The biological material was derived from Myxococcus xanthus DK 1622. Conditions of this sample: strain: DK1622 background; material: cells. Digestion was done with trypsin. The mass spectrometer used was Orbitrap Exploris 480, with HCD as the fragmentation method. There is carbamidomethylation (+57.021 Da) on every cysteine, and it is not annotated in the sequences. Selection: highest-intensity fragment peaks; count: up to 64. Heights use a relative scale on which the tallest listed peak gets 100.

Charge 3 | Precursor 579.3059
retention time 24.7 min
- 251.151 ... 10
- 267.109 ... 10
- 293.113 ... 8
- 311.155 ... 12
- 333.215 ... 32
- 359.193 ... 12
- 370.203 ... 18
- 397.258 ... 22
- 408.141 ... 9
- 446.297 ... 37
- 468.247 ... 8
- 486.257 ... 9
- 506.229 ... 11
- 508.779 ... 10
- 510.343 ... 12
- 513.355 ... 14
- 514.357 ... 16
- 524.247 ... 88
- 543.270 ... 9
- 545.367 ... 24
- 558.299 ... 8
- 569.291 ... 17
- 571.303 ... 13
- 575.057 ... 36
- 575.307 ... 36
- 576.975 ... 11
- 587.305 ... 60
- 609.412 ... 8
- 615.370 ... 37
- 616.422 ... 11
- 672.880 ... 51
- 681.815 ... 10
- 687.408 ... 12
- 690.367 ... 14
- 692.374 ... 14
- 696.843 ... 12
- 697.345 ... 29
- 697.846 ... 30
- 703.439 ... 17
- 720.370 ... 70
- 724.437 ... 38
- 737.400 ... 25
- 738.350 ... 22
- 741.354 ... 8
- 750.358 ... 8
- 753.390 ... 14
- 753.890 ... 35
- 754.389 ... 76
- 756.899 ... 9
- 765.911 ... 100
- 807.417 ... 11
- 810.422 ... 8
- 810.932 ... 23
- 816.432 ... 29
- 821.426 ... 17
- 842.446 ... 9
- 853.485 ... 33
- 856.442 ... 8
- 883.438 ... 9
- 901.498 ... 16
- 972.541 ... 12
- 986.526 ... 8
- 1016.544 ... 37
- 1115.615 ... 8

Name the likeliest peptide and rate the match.
HELSGPVYEDVIHLK (firm, 99%)

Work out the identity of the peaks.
[(267.109, "b2"), (311.155, "b6^2+"), (397.258, "y3"), (408.141, "int(YED)"), (508.779, "y8^2+"), (510.343, "y4"), (524.247, "b5"), (609.412, "y5"), (692.374, "a7"), (720.370, "b7"), (724.437, "y6"), (853.485, "y7"), (883.438, "b8"), (1016.544, "y8"), (1115.615, "y9")]
Probably co-isolated: DLKETPTGEDAREGLSAVISVK (4+, m/z 579.56): y3 333.215, y4 446.297, b4 486.257, y5 545.367, b5 587.305, y7 703.439